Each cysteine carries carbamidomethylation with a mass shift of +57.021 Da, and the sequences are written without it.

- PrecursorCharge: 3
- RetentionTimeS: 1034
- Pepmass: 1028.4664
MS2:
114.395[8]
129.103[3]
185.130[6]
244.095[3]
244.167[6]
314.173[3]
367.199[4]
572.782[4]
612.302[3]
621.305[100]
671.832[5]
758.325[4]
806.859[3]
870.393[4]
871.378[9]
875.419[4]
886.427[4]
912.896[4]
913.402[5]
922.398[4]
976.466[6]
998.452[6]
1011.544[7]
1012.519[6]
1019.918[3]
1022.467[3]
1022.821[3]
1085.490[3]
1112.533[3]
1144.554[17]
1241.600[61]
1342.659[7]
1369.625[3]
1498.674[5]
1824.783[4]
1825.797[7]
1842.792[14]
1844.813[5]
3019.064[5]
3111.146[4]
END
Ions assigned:
mz,ion
244.167,y2
875.419,y8
976.466,y9
1144.554,y11
572.782,y11²⁺
1241.600,y12
621.305,y12²⁺
1342.659,y13
671.832,y13²⁺
185.130,b2
314.173,b3
758.325,b7
886.427,b8
1369.625,b12
1498.674,b13
806.859,b14²⁺
871.378,b15²⁺
1842.792,b16
129.103,y1-H2O
612.302,y12-H2O²⁺
1824.783,b16-H2O
912.896,b16-H2O²⁺
1022.467,parent-H2O³⁺
244.095,internal-EN
367.199,internal-TPPA
913.402,b16-H2O²⁺ isotope
1825.797,b16-H2O isotope
Peptide: LAEGEEEKPEEQENETPPATSSEAEQPK
Probability correct: 0.90
Modified residues: none; Molecular formula: C127H199N33O56; Theoretical neutral mass: 3082.3738 Da; Mass error: +1.1 ppm; Share of listed intensity explained: 83%; Backbone bonds with an ion: 13 of 27; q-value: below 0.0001; Organism: Mus musculus; Precursor neutral mass: 3082.377 Da; Order taken from the database: L1-A2, G4-E7, P9-Q12, P18-A19, S21-Q26, P27-K28

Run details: Organism of origin: Mus musculus. The study asks how loss of TNFα in muscle affects myoblast differentiation and which proteins in the TNFα pathway change. Primary myoblasts from floxed control and TNFα conditional knockout mice were differentiated for 2 days, and their nuclear and cytoplasmic proteins were profiled separately. Nuclear/cytoplasmic protein kit extraction, sonication, acetone precipitation, trypsin digestion, DTT/IAA; nanoLC (EASY-nLC 1200, 25 cm C18, 90 min gradient) on Orbitrap Exploris 480 with FAIMS (-45/-65 V), DDA top-25 HCD. Recorded for this sample: material: primary myoblasts; genotype: floxed control (Tnf flox); time: 2 days differentiation; extract: nuclear protein fraction. Enzyme used for proteolysis: trypsin. The mass spectrometer used was Orbitrap Exploris 480, with HCD as the fragmentation method.